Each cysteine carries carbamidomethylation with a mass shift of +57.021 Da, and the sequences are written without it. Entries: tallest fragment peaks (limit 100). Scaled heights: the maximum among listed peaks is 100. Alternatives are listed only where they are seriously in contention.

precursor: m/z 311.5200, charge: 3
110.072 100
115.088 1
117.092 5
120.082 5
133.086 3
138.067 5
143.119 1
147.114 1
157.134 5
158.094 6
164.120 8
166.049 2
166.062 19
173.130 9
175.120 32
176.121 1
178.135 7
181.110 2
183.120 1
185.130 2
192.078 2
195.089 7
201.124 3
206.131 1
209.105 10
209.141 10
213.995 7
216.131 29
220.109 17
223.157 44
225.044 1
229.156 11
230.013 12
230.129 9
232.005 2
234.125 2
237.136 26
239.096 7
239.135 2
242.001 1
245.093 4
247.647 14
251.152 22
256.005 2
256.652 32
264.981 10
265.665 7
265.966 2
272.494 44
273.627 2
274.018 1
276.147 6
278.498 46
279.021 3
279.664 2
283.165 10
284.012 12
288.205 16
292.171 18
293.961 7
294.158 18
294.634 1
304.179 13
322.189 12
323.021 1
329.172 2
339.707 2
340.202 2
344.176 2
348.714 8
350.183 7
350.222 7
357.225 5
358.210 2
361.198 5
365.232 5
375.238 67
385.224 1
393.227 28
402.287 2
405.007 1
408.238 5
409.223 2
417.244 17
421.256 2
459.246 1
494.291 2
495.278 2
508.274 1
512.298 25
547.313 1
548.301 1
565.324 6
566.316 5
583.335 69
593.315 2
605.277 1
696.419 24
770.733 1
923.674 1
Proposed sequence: VHIAHSLR
Confidence: probable, 90%
Not ruled out: n/a
PTMs: none; Molecular formula: C41H69N15O10; Monoisotopic mass: 931.5352 Da; Explained intensity: 64%; Cleavages seen: 7 of 7; Species: Homo sapiens; Residues the ladder does not order: none
Interpreted peaks: 175.120 (y1); 288.205 (y2); 375.238 (y3); 512.298 (y4); 256.652 (y4^2); 583.335 (y5); 292.171 (y5^2); 696.419 (y6); 348.714 (y6^2); 417.244 (y7^2); 278.498 (y7^3); 237.136 (b2); 350.222 (b3); 421.256 (b4); 279.664 (b5^2); 158.094 (y1-17); 357.225 (y3-18); 358.210 (y3-17); 494.291 (y4-18); 247.647 (y4-18^2); 565.324 (y5-18); 283.165 (y5-18^2); 339.707 (y6-18^2); 340.202 (y6-17^2); 408.238 (y7-18^2); 209.141 (a2); 157.134 (internal IA-28); 173.130 (internal SL-28); 181.110 (internal AH-28); 185.130 (internal IA); 201.124 (internal SL); 209.105 (internal AH); 223.157 (internal HI-28); 251.152 (internal HI); 322.189 (internal HIA); 409.223 (internal IAHS); 459.246 (internal HIAH); 110.072 (imm H)

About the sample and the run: Sample organism: Homo sapiens. The spectra were recorded with HCD fragmentation.